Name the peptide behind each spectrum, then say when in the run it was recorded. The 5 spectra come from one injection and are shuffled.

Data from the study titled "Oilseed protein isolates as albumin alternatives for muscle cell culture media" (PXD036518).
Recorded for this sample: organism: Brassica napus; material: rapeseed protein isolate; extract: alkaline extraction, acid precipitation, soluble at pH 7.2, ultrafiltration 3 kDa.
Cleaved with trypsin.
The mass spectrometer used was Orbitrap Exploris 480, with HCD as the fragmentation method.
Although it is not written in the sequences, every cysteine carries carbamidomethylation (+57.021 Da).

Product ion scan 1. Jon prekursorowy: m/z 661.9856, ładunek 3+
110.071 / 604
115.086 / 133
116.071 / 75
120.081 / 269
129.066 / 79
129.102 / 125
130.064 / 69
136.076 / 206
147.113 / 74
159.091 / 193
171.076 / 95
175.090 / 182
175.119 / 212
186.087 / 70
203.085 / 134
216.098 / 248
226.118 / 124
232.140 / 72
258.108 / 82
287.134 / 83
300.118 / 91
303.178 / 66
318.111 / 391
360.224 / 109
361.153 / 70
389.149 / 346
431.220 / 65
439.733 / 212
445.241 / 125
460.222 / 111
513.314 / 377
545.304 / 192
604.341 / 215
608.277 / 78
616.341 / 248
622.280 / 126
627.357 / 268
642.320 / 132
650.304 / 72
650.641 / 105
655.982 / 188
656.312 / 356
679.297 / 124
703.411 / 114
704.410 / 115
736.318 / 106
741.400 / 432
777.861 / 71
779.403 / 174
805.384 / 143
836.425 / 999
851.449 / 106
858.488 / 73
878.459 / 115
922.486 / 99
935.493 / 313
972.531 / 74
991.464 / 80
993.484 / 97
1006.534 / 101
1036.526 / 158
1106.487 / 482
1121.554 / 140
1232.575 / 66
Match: EAGRVEYWDHNNPQIR [confident]
Ions assigned:
y1	175.12
y4	513.31
y5	627.36
y6	741.40
y7	878.46
y7^2	439.73
y8	993.48
b3	258.11
b6	642.32
b7	805.38
b8	991.46
b9	1106.49
b10^2	622.28
b11^2	679.30
b12^2	736.32
y7-17^2	431.22
precursor-18^3	655.98
precursor-17^3	656.31
int(AG)	129.07
int(PQ)	226.12
immonium H	110.07
immonium Y	136.08
immonium W	159.09
Recorded at 36.2 min

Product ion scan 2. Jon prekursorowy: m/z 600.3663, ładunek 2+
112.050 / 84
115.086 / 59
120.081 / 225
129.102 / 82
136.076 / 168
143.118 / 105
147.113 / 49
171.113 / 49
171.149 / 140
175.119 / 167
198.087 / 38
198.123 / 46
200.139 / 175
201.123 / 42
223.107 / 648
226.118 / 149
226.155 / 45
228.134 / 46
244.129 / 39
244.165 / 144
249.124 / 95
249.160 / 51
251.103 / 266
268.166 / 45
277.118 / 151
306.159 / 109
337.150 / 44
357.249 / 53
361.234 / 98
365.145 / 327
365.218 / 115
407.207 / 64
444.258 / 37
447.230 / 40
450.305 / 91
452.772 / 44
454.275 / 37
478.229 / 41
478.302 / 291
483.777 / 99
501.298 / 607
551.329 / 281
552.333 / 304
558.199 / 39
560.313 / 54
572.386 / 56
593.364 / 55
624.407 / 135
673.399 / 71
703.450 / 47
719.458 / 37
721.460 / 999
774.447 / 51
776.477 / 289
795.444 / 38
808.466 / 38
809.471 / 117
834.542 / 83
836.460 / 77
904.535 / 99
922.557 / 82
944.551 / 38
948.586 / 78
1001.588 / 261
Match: VVPQGFAVVKR [confident]
Ions assigned:
y1	175.12
y5	572.39
y6	719.46
y7	776.48
y8	904.54
y8^2	452.77
y9	1001.59
y9^2	501.30
y8-17^2	444.26
a2	171.15
immonium F	120.08
Recorded at 50.5 min

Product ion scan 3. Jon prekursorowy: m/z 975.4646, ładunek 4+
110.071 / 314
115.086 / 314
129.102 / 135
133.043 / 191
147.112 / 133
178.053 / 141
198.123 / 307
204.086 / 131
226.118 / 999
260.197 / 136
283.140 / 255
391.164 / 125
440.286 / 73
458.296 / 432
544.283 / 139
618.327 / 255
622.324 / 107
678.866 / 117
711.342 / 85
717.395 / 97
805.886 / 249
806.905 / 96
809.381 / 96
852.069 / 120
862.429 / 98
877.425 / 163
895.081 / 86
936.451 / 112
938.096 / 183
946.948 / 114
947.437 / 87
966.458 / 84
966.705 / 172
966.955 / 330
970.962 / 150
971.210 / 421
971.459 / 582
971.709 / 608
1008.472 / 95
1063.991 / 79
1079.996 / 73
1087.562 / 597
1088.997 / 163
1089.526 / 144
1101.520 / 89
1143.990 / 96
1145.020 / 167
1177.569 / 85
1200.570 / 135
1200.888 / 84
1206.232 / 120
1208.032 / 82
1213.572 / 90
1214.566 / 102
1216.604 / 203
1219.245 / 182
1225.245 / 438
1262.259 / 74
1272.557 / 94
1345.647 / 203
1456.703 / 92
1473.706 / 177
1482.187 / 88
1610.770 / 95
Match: SGPQGPQQRPPLLQQCCNELHQEEPLCVCPTLK [confident]
Ions assigned:
y1	147.11
y2	260.20
y4	458.30
y5	618.33
y6	717.40
y7	877.43
y9	1087.56
y9^2	544.28
y10	1216.60
y11	1345.65
y12	1473.71
y13	1610.77
y13^2	805.89
y14^2	862.43
y17^2	1063.99
y18^2	1143.99
y19^2	1208.03
y24^2	1482.19
b9	936.45
b12^2	622.32
b13^2	678.87
b17^2	966.96
b21^2	1213.57
b21^3	809.38
b22^3	852.07
b23^3	895.08
b24^3	938.10
y1-18	129.10
y4-18	440.29
b19-17^2	1080.00
precursor-18^4	970.96
precursor-17^4	971.21
int(PQ-28)	198.12
int(PQ)	226.12
int(GPQ)	283.14
immonium H	110.07
immonium C(cam)	133.04
precursor-17^4+i	971.46
precursor-17^4+2i	971.71
Recorded at 46.7 min

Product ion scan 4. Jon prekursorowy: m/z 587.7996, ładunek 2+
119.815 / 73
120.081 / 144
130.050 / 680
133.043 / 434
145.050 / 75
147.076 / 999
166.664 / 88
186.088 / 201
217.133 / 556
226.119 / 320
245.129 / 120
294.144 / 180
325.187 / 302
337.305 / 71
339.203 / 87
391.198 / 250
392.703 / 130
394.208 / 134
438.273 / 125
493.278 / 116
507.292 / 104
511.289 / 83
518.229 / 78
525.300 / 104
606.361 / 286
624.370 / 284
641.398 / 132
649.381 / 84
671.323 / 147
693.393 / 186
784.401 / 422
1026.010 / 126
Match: IPQVSVCPFQ [confident]
Ions assigned:
y1	147.08
y2	294.14
y3	391.20
b3	339.20
b4	438.27
b5	525.30
b6	624.37
b7	784.40
y1-17	130.05
b5-18	507.29
b6-18	606.36
int(PF-28)	217.13
int(PQ)	226.12
int(PF)	245.13
int(PQV)	325.19
int(PQVSV)	511.29
immonium F	120.08
immonium C(cam)	133.04
Recorded at 56.9 min

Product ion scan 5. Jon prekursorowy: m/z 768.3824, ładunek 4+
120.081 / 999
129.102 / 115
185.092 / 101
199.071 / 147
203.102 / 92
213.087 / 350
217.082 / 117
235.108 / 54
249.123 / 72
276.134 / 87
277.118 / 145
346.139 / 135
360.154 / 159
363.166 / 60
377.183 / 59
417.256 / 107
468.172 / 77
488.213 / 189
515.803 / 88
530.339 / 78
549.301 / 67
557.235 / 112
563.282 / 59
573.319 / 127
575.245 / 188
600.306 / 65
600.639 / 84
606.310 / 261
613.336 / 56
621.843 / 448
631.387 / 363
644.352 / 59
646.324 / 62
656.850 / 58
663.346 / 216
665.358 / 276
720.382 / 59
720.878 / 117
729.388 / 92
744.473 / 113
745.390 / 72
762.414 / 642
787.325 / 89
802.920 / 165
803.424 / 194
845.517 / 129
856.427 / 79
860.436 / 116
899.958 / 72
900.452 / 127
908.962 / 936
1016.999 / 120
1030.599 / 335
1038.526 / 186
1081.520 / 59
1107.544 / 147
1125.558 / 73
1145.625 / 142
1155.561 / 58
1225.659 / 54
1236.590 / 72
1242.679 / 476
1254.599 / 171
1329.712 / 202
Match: KATTFNVFESQ[+0.9840]PDFQSPN[+0.9840]GQTITINRK [confident]
Ions assigned:
y3	417.26
y4	530.34
y5	631.39
y6	744.47
y7	845.52
y9	1030.60
y9^2	515.80
y10	1145.63
y10^2	573.32
y11	1242.68
y11^2	621.84
y12	1329.71
y12^2	665.36
y13^2	729.39
y14^2	802.92
y15^2	860.44
y16^2	908.96
y16^3	606.31
y18^2	1017.00
y19^2	1081.52
b5	549.30
b6	663.35
b7	762.41
b9	1038.53
b10	1125.56
b10^2	563.28
b11	1254.60
y1-18	129.10
y11-17	1225.66
y12-17^2	656.85
y13-18^2	720.38
y13-17^2	720.88
y16-18^2	899.96
y16-17^2	900.45
b6-17	646.32
b7-17	745.39
b10-18	1107.54
b11-18	1236.59
int(SP)	185.09
int(ES-18)	199.07
int(TT)	203.10
int(PD)	213.09
int(ES)	217.08
int(TF)	249.12
int(FQ)	276.13
int(FE)	277.12
int(PDF)	360.15
int(TFN)	363.17
int(PDFQ)	488.21
int(PDFQS)	575.25
immonium F	120.08
y14^2+i	803.42
Recorded at 49.4 min